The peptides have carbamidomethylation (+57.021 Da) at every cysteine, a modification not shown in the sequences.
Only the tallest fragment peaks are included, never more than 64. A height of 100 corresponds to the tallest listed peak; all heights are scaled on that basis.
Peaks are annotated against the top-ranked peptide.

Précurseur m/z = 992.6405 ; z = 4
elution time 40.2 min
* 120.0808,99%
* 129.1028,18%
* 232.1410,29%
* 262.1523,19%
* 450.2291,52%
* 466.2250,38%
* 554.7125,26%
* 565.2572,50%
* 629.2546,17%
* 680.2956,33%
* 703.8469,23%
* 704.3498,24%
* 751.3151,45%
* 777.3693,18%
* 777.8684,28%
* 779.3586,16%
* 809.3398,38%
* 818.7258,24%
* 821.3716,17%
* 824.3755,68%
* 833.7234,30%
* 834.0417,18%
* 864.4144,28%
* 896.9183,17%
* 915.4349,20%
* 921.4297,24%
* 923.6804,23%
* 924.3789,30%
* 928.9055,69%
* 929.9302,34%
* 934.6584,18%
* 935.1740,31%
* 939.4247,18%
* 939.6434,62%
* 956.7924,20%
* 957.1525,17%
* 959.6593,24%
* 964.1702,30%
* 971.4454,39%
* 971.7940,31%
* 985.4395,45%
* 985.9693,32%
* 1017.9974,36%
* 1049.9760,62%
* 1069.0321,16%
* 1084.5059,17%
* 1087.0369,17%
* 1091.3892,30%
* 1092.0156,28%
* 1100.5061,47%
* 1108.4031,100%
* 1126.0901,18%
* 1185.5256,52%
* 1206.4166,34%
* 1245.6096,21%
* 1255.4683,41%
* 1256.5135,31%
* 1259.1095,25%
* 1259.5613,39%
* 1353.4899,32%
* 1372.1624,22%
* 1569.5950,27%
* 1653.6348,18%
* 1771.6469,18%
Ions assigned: 120.0808 F immonium, 262.1523 y2, 450.2291 y4, 466.2250 b8(2+), 554.7125 y10-H3PO4(2+), 565.2572 y5, 680.2956 y6, 703.8469 b13(2+), 704.3498 b13(2+) M+1, 777.3693 b14(2+), 777.8684 b14(2+) M+1, 809.3398 y7, 928.9055 b17(2+), 985.4395 b18(2+), 1049.9760 b19(2+), 1100.5061 b20(2+), 1108.4031 y10-H3PO4, 1185.5256 b22-H3PO4(2+), 1255.4683 y11-H3PO4, 1771.6469 y15-H3PO4
Best match: RREPGGYDSSSTLM[Oxidation]SSELETTS[Phospho]FFDS[Phospho]DEDDSTSR
Confidence in the match: 50%
Not ruled out: RREPGGYDSSSTLM[Oxidation]SSELETT[Phospho]SFFDS[Phospho]DEDDSTSR (35%)
From protein: Segment polarity protein dishevelled homolog DVL-3 (DVL3, Q92997) | Residues: 167-200

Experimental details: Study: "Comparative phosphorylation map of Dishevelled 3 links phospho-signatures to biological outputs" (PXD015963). The sample comes from Homo sapiens. The sample: strain: HEK293T; material: cells, anti-FLAG immunoprecipitate (DVL3 gel band); genotype: FLAG-DVL3 overexpression; treatment: control (empty vector pcDNA3); extract: TiO2 phosphopeptide enrichment. The proteins had been digested by trypsin. Instrument used: LTQ Orbitrap Elite. Fragmentation used: HCD.